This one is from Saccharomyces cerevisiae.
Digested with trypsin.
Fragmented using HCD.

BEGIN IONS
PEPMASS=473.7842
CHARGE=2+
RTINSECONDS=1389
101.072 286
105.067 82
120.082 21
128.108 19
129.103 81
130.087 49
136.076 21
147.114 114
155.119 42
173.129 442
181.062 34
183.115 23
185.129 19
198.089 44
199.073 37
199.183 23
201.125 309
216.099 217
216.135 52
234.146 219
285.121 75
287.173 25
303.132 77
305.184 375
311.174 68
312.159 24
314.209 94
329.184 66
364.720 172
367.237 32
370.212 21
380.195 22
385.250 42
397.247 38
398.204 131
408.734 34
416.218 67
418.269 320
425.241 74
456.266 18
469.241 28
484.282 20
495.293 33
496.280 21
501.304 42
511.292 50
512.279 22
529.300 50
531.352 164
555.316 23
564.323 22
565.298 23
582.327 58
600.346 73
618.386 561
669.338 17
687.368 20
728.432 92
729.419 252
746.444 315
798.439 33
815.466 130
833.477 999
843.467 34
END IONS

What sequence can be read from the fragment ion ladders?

Precursor m/z 473.7842 at 2+ works out to 945.554 Da neutral mass.

In the y series, reading runs from the C-terminus and begins at water plus a proton (19.018):
y1 147.114: +128.096 = K
y2 234.146: +87.032 = S
y3 305.184: +71.038 = A
y4 418.269: +113.085 = L/I
y5 531.352: +113.083 = L/I
y6 618.386: +87.034 = S
y7 746.444: +128.058 = Q
y8 833.477: +87.033 = S
The gap from the last y ion to the whole peptide (MH+) is 113.08, which corresponds to L/I

b ladder, read from the N-terminal end, beginning with a proton (1.007):
b2 201.125: +200.118 = a gap that fits L/I + S, or T + V (order open)
b3 329.184: +128.059 = Q
b4 416.218: +87.034 = S
b5 529.300: +113.082 = L/I

The matching sequence is ISQSLLASK, which has a calculated mass of 945.549 Da. The masses do not tell L from I, so that choice is not read from the ladders.

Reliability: 99%
Peak annotations: y8 833.48, y6 618.39, a2 173.13, y3 305.18, y4 418.27, y7 746.44, b2 201.13, immonium Q 101.07, y7-NH3 729.42, y2 234.15, int. SQ 216.10, y7-H2O++ 364.72, y5 531.35, b4-H2O 398.20, y8-H2O 815.47, y1 147.11, int. SLL 314.21, y7-H2O 728.43, y1-H2O 129.10, int. SQS 303.13, int. SQS-H2O 285.12, b3-H2O 311.17, b4 416.22, b3 329.18, y2-H2O 216.14, b5-H2O 511.29, b5 529.30, y1-NH3 130.09, int. SQ-H2O 198.09, a5 501.30, y3-H2O 287.17, b3-NH3 312.16, b2-H2O 183.12, b5-NH3 512.28, int. LA 185.13